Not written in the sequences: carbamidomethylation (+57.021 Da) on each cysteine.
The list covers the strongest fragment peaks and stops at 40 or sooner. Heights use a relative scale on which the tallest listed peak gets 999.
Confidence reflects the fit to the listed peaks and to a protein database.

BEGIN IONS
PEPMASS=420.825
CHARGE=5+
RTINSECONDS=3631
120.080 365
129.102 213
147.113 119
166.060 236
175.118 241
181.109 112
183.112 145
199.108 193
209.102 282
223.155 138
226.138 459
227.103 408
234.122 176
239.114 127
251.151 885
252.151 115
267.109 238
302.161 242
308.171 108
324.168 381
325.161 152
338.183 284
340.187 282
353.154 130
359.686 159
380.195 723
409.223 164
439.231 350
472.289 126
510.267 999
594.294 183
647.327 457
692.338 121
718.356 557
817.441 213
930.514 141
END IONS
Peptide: LHEVGGTHPELLVAHAYTR (confident, 99%)
Explained intensity: 70% | Cleavages seen: 9 of 18 | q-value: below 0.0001 | Source protein: Heme oxygenase 1 (Hmox1, P06762) | Measured neutral mass: 2099.089 Da | Stretches of unproven order: L1-H2, V4-L11, Y17-T18
Annotated peaks: 175.118 y1; 181.109 int. AH-CO; 199.108 int. PE-CO; 209.102 int. AH; 223.155 a2; 227.103 int. PE; 239.114 int. TH; 251.151 b2; 267.109 int. HE; 308.171 int. VAH; 324.168 y5++; 340.187 int. PEL; 359.686 y6++; 380.195 b3; 409.223 y7++; 439.231 y3; 510.267 y4; 647.327 y5; 718.356 y6; 817.441 y7; 930.514 y8

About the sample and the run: Taxon: Rattus norvegicus. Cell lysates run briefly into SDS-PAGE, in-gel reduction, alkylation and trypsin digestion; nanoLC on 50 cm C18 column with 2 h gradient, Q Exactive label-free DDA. Protein cleavage by trypsin. Spectra from Q Exactive.